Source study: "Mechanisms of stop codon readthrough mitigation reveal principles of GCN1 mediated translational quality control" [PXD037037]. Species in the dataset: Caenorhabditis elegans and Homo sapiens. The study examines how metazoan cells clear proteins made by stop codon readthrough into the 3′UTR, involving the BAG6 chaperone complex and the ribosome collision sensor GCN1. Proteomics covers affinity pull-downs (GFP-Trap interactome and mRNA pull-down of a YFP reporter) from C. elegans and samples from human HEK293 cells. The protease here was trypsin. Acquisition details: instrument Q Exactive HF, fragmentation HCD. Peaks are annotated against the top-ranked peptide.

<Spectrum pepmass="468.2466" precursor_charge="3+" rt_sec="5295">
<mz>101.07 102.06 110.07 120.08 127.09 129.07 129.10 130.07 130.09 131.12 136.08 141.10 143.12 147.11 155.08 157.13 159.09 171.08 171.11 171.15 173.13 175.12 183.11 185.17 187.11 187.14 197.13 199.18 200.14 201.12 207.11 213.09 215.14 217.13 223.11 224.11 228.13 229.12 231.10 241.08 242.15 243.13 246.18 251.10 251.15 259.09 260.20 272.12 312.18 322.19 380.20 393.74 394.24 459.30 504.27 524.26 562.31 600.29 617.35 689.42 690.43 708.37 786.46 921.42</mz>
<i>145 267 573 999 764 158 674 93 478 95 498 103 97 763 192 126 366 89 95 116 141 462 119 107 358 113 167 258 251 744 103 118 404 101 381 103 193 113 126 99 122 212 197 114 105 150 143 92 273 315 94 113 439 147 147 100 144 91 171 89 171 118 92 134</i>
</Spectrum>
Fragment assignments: 147.11 (y1); 260.20 (y2); 187.14 (y3^2); 786.46 (y6); 243.13 (b2); 129.10 (y1-H2O); 130.09 (y1-NH3); 215.14 (a2); 380.20 (internal EHL); 102.06 (imm(E)); 110.07 (imm(H)); 120.08 (imm(F))
Rank 1: IEESGTFEHLIK
P(correct): 0.90
Runners-up: none
Mods: none | Molecular formula: C63H99N15O21 | Error: +2.8 ppm | Explained intensity: 32% | Cleavages seen: 5 of 11 | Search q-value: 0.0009 | Source protein: Multidrug resistance protein mrp-7 (mrp-7, Q9U2G5) | Protein positions: 827-838 | Measured neutral mass: 1401.718 Da